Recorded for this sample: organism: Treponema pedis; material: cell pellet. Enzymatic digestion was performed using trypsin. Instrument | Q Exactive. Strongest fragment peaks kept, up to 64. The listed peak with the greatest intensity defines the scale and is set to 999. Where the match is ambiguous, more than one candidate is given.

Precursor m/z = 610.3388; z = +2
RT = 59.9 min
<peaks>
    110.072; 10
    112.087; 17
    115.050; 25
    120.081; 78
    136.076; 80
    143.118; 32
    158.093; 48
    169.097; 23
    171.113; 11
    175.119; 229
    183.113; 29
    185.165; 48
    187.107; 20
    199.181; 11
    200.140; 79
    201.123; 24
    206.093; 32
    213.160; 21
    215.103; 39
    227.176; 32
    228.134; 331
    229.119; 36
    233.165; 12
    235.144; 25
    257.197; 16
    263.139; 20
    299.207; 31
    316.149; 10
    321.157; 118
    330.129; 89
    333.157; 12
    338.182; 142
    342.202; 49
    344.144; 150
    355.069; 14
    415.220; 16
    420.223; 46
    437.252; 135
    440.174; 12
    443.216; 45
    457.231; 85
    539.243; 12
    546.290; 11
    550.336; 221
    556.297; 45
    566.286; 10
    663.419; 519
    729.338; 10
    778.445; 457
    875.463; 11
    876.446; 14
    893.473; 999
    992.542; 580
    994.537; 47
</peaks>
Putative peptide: GGIVDDLLVYR 99%
Calculated mass: 1218.6608 Da; Error: +1.8 ppm; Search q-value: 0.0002; Source protein: aminomethyltransferase (gcvT, S5ZVJ4)
What each peak is:
y_7 893.473
y_8 992.542
y_5 663.419
y_6 778.445
b_3 228.134
y_1 175.119
y_4 550.336
internal DDL 344.144
y_2 338.182
y_3 437.252
y_2-NH3 321.157
internal VDD 330.129
internal DDLL 457.231
imm Y 136.076
a_3 200.140
internal DLL 342.202
y_1-NH3 158.093
internal IV-CO 185.165
y_3-NH3 420.223
internal IVDD 443.216
internal VD 215.103
internal DL 229.119
internal LL 227.176
internal GI-CO 143.118
internal VY-CO 235.144
b_2 115.050
internal DL-CO 201.123
internal IV 213.160
internal VY 263.139
internal VD-CO 187.107
imm R-NH3 112.087
y_7-NH3 876.446
b_6-H2O 539.243
internal LL-CO 199.181
y_7-H2O 875.463
internal GI 171.113